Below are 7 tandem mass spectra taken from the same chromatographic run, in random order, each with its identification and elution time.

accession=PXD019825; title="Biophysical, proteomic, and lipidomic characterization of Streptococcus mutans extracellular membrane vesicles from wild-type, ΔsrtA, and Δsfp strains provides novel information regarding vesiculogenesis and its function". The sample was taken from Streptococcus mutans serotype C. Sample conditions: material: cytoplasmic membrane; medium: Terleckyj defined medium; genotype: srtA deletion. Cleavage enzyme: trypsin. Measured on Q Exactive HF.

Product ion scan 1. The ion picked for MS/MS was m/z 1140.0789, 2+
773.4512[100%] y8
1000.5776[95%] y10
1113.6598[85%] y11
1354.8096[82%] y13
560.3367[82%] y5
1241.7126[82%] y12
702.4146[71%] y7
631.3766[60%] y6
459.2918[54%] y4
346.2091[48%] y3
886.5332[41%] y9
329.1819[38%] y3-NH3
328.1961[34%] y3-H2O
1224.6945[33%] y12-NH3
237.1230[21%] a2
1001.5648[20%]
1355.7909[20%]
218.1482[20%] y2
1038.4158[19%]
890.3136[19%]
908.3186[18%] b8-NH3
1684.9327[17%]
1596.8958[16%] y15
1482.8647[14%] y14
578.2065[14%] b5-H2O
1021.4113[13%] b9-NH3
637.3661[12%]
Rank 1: TYDDTSNQLQLNIAAATIQAK 99%
Recorded at 88.5 min

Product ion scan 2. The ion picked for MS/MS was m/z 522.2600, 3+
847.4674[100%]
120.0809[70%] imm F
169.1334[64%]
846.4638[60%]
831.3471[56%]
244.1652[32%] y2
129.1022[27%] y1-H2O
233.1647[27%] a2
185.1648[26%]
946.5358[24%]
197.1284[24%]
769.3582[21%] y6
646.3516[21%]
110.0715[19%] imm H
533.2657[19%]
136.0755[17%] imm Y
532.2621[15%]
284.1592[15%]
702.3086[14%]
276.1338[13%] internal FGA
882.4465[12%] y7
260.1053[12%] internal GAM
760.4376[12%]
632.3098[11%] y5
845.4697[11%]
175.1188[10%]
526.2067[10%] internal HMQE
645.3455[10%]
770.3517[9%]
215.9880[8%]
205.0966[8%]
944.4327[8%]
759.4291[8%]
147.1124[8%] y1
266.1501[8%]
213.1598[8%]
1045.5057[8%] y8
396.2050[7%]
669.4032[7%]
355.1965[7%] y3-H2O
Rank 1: IFGAMYLHMQEPK 99%
Recorded at 67.0 min

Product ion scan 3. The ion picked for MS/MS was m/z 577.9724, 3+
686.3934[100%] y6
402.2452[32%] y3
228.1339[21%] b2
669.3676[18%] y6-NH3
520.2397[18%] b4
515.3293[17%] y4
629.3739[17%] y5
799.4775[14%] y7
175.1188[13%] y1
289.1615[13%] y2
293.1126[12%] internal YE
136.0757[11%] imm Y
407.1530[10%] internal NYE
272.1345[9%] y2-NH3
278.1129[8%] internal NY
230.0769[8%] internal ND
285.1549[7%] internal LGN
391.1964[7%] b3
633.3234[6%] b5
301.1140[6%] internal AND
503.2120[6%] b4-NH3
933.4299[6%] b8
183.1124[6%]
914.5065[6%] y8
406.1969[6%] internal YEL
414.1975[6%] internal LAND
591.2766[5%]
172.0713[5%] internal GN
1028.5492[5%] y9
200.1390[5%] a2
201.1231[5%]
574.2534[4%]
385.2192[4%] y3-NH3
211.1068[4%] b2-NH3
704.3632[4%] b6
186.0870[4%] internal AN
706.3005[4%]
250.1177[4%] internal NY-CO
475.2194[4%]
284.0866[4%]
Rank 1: INYELANDLGNLLNR 99%
Recorded at 105.3 min

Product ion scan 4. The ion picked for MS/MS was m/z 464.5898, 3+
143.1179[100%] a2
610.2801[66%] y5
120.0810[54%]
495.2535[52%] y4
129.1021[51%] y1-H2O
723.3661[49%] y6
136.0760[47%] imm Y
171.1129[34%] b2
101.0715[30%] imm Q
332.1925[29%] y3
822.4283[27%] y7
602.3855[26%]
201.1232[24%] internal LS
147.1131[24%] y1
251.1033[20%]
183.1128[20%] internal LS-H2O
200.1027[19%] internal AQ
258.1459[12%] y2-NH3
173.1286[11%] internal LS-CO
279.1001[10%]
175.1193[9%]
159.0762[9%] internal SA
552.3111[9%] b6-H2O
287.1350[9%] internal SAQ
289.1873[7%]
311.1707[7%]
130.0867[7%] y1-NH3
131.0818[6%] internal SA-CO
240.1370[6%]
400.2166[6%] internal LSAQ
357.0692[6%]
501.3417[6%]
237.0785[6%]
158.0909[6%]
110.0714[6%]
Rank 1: GLLSAQVLDYGQK 99%
Recorded at 74.2 min

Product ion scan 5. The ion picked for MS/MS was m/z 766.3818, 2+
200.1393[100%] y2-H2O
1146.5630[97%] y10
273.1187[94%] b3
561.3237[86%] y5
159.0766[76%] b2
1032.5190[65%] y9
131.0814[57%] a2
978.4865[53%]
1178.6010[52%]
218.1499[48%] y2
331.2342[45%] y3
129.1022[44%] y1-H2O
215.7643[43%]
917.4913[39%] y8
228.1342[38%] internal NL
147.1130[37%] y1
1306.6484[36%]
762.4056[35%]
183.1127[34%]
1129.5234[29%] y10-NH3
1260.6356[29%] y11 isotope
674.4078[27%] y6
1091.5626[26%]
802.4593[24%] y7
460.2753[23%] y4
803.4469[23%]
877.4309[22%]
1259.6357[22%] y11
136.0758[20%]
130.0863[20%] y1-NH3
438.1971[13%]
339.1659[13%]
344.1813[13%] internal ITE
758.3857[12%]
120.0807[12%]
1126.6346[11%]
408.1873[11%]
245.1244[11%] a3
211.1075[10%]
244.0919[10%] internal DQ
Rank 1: SANLNDDQITELAK 99%
Recorded at 55.8 min

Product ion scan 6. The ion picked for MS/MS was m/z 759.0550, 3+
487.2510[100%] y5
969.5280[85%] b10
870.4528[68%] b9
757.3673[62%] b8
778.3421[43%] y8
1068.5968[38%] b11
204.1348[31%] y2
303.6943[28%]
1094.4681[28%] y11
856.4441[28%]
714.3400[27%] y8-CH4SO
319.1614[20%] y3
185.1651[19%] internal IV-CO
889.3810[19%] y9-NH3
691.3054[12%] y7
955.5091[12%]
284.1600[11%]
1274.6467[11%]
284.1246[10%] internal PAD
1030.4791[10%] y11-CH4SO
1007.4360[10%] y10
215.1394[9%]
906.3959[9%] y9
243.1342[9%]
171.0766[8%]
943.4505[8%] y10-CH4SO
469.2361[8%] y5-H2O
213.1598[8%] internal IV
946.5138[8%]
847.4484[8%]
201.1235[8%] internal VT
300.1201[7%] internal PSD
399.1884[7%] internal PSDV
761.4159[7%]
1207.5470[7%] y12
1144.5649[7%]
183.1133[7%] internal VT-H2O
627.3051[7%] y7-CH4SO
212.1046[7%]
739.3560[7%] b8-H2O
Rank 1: IPSDVTSGIVVLSTQSGM[Oxidation]PADGK 98%
Recorded at 80.6 min

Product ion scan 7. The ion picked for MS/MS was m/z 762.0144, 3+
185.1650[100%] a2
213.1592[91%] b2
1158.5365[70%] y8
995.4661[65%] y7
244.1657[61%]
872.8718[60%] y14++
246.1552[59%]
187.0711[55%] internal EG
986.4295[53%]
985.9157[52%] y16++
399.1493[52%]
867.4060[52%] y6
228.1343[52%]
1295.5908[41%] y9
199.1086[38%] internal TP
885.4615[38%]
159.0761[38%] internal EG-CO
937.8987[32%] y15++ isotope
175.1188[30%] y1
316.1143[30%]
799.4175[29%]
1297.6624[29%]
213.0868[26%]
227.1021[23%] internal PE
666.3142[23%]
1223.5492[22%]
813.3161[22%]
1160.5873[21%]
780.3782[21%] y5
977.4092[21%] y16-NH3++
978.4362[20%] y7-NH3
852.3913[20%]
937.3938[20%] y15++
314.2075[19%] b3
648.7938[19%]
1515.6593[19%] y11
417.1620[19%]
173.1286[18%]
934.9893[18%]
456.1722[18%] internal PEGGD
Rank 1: VLTPEGGDGYHYQSYQQWR 90%
Recorded at 62.4 min